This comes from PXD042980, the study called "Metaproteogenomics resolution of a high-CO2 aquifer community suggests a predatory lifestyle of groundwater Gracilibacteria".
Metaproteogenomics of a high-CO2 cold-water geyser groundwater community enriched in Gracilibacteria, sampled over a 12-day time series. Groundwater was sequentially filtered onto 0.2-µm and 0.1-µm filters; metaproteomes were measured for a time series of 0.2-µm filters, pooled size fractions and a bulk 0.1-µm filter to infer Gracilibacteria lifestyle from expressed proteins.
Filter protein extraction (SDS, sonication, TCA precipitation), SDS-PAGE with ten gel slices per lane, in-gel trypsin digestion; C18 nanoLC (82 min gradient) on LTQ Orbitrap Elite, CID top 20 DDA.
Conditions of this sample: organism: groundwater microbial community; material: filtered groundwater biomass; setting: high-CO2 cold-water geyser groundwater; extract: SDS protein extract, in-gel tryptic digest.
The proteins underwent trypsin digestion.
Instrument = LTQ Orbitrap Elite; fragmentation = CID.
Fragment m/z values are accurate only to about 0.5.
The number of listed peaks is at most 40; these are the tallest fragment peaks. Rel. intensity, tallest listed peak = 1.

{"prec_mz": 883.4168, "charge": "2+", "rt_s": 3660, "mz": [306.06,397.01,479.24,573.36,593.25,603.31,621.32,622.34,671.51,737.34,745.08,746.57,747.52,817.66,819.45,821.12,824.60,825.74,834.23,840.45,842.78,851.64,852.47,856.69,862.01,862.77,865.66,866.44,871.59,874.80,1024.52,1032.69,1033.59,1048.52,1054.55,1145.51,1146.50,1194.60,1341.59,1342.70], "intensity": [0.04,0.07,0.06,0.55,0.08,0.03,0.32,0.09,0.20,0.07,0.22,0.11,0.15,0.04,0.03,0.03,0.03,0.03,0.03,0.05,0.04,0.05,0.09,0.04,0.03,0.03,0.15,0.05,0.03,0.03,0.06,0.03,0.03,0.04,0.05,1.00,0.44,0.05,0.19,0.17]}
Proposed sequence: GGYFPVPPVDSTQDMR - near certain, 99%
PTMs: none; Molecular formula: C78H116N20O25S; Theoretical neutral mass: 1764.8141 Da; Error: +2.8 ppm; Intensity explained: 73%; Neutral mass: 1764.819 Da; Order taken from the database: G1-Y3, P5-V6, P8-V9, S11-D14, M15-R16
Peaks accounted for:
m/z 1145.51: y10
m/z 573.36: y10²⁺
m/z 1146.50: y10 13C
m/z 621.32: b6
m/z 745.08: y13²⁺
m/z 671.51: y12²⁺
m/z 1341.59: y12
m/z 1342.70: y12 13C
m/z 852.47: y7
m/z 622.34: b6 13C
m/z 593.25: a6
m/z 737.34: y6
m/z 306.06: y2
m/z 1048.52: y9
m/z 603.31: b6-H2O